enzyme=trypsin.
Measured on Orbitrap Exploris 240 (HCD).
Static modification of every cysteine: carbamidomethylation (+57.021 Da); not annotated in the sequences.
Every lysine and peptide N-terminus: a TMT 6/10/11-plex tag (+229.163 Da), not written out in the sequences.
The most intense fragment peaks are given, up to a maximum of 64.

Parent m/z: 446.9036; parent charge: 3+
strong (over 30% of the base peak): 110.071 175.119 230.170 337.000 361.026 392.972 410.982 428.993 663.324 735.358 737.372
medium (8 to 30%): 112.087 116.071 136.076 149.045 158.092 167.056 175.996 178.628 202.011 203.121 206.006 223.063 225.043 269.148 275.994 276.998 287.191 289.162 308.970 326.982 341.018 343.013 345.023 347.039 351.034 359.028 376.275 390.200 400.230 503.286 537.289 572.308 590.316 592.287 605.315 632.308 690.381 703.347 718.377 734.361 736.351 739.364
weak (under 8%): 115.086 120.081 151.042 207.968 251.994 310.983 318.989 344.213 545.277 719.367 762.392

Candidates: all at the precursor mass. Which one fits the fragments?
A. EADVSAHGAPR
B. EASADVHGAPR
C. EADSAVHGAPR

Candidate C: EADSAVHGAPR.

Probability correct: 98%
Marked peaks: 175.119 y1, 400.230 y4, 537.289 y5, 269.148 y5++, 545.277 b3, 632.308 b4, 703.347 b5, 158.092 y1-NH3, 110.071 imm. H, 112.087 imm. R-NH3, 230.170 whole tag